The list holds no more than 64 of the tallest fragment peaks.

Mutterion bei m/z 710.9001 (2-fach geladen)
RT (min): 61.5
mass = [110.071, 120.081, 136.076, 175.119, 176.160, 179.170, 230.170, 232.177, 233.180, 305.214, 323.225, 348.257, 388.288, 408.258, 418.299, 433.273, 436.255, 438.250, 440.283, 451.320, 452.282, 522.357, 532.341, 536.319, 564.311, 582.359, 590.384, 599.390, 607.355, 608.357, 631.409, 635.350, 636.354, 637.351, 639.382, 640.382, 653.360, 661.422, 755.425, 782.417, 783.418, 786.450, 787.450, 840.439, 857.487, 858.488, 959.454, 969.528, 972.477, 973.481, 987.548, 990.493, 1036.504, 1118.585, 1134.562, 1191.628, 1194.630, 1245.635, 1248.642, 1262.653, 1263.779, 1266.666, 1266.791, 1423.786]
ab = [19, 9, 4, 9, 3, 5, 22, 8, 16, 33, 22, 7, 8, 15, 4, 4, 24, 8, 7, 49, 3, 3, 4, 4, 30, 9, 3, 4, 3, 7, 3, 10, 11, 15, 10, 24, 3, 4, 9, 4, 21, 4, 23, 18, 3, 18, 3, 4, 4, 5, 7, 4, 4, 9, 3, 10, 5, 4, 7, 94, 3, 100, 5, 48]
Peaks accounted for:
y(1) +K(tmtpro): 451.320
y(2) +M: 582.359
y(3) +G: 639.382
y(4) +F: 786.450
y(5) +A: 857.487
b(1) +(tmtpro)-M: 436.255
b(2) +Q: 564.311
b(3) +A: 635.350
b(4) +F: 782.417
a(1): 408.258
a(2): 536.319
a(3): 607.355
imm. F: 120.081
whole tag: 305.214
Putative peptide: (tmtpro)-MQAFGMK(tmtpro) (confidence 0.99)
Monoisotopic mass: 1419.7864 Da | Intensity explained: 25% | Bonds covered: 6 of 6 | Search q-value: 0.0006 | Protein match: D-3-phosphoglycerate dehydrogenase (Phgdh, O08651) | Residues: 164-170 | Taxon: Rattus norvegicus | Precursor neutral mass: 1419.786 Da | Order not shown by the fragments: none

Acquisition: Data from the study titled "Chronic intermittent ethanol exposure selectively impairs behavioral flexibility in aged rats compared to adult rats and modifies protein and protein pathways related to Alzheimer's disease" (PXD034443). The sample is from Rattus norvegicus. Sample details: material: hippocampus; time: aged (70 weeks old at start); tmt mix: ethanol gavage and water gavage rats; fraction: 19. The enzyme used for digestion was trypsin. Data acquired on Q Exactive HF.